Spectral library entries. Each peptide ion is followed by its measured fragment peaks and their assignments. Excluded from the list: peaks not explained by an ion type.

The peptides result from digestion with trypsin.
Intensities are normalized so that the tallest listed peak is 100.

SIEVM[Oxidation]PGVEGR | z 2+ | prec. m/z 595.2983
  158.092 11 = y_1-NH3
  173.128 96 = a_2
  175.119 45 = y_1
  201.123 47 = b_2
  232.140 18 = y_2
  330.166 29 = b_3
  614.325 100 = y_6
  697.363 22 = y_7-CH4SO
  761.361 17 = y_7
  796.433 16 = y_8-CH4SO
  925.475 19 = y_9-CH4SO
  989.469 11 = y_9
Confidence: 0.99

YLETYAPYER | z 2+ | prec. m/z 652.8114
  136.076 100 = imm. Y
  175.118 19 = y_1
  213.087 8 = int ET-H2O
  215.139 6 = int LE-CO
  231.098 6 = int ET
  243.135 5 = int LE
  249.160 78 = a_2
  277.155 18 = b_2
  304.162 4 = y_2
  390.164 4 = int PYE
  489.236 3 = b_4-H2O
  547.253 12 = y_4-NH3
  564.278 31 = y_4
  635.312 24 = y_5
  798.378 21 = y_6
  899.424 27 = y_7
  1010.457 10 = y_8-H2O
  1028.467 37 = y_8
  1141.551 5 = y_9
Confidence: 0.99